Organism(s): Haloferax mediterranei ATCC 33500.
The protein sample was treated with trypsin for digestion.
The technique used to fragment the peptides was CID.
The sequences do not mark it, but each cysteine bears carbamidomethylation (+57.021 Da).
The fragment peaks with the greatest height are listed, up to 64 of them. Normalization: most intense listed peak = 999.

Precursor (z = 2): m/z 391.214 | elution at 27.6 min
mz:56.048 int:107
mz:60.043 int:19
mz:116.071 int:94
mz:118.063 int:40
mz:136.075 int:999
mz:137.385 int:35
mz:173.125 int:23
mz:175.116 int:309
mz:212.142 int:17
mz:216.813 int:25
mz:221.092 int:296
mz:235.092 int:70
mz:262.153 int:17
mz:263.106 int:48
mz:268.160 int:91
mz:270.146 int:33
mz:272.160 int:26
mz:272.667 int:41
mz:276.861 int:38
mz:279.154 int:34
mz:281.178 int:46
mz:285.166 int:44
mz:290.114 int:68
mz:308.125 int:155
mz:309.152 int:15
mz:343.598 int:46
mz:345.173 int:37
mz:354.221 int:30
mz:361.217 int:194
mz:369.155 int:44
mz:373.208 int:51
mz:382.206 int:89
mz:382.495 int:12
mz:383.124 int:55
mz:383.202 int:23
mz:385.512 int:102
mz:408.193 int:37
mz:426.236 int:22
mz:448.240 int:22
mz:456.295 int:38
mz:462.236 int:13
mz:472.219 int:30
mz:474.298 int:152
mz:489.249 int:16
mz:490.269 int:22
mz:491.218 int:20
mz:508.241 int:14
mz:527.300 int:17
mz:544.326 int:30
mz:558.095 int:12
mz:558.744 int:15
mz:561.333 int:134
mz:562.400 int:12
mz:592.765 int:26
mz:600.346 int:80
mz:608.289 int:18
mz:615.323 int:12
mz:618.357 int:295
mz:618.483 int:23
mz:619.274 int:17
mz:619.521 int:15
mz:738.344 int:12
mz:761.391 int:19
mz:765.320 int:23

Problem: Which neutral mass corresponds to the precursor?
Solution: 780.413 Da, where the mass equals 2 times (m/z − 1.00728).

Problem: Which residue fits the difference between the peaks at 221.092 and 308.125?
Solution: With a residue mass of 87.032, serine (S) matches the gap of 87.033.

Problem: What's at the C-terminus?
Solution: Residue: arginine (R).

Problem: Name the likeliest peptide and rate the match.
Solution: YGSLSVR, 99%

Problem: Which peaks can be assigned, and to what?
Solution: 136.08 = Imm-Y, 175.12 = y1, 221.09 = b2, 290.11 = b3-H2O, 308.13 = b3, 345.17 = internal-GSLS, 361.22 = y3, 382.21 = precursor-H2O++, 456.30 = y4-H2O, 474.30 = y4, 508.24 = b5, 561.33 = y5, 600.35 = y6-H2O, 618.36 = y6

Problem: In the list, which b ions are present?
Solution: b2, b3 and b5.

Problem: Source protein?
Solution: Small ribosomal subunit protein uS17 (rpsQ, I3R7Q0), residues 27 to 33.

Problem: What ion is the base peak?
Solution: That's Imm-Y at m/z 136.075, in other words the immonium ion of tyrosine.

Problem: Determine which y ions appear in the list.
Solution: y1, y3, y4, y5 and y6.